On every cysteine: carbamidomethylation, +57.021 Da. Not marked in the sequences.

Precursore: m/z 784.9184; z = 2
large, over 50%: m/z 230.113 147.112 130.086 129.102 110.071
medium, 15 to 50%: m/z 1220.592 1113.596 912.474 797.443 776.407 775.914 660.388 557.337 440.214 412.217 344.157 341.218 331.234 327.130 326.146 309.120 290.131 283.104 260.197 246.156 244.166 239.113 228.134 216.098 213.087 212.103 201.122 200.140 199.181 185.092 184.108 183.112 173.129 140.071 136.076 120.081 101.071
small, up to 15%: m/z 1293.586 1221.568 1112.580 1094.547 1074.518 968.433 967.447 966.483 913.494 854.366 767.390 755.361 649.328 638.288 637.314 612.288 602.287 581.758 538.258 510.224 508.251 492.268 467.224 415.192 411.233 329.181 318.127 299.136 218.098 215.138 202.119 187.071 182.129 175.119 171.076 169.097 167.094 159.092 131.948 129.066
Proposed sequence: QTNLSIDHTIDAIK
Match confidence: very high
Other candidates: none found
Modifications: none
Mass error: +1.1 ppm
Bond coverage: 9 of 13
Peak assignments:
- 147.112: y1
- 260.197: y2
- 331.234: y3
- 660.388: y6
- 797.443: y7
- 912.474: y8
- 1112.580: y10
- 230.113: b2
- 344.157: b3
- 129.102: y1-H2O
- 130.086: y1-NH3
- 212.103: b2-H2O
- 213.087: b2-NH3
- 326.146: b3-H2O
- 327.130: b3-NH3
- 440.214: b4-NH3
- 755.361: b7-NH3
- 1220.592: b11-H2O
- 1221.568: b11-NH3
- 101.071: a1
- 202.119: a2
- 775.914: precursor-H2O^2
- 776.407: precursor-NH3^2
- 173.129: LS-CO internal
- 183.112: LS-H2O internal
- 187.071: DA internal
- 200.140: NL-CO internal
- 201.122: LS internal
- 215.138: TI internal
- 216.098: TN internal
- 228.134: NL internal
- 239.113: HT internal
- 329.181: TNL internal
- 467.224: IDHT internal
- 110.071: H immonium

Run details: Cleavage enzyme: trypsin. The instrument was Q Exactive. Charge deconvolution was applied to those fragments whose charge was readable.